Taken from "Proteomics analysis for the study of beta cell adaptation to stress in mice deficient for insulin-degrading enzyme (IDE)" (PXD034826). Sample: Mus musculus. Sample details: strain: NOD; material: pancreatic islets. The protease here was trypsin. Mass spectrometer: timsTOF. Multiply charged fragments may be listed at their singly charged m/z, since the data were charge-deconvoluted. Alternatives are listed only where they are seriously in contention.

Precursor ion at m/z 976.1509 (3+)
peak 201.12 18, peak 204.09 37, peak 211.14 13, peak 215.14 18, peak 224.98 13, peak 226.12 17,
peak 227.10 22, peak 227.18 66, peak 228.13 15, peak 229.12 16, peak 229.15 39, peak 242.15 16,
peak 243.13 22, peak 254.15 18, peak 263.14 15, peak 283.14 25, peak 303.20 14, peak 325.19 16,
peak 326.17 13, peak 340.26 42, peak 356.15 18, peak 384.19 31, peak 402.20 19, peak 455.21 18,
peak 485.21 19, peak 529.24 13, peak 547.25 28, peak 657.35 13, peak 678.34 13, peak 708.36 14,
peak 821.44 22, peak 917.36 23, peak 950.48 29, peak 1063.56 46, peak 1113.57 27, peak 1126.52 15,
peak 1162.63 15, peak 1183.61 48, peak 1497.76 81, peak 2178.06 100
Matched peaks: 303.20: y_3; 708.36: y_6; 821.44: y_7; 950.48: y_8; 1063.56: y_9; 1162.63: y_10; 2178.06: y_20; 402.20: b_4; 678.34: b_6; 229.15: y_2-NH3; 283.14: b_3-H2O; 384.19: b_4-H2O; 547.25: b_5-H2O; 529.24: int(PPGNY)
Peptide: (cam)-GSVTYIAPPGNYDASDVVLELEFEGVK, 0.30
Neutral mass: 2925.431 Da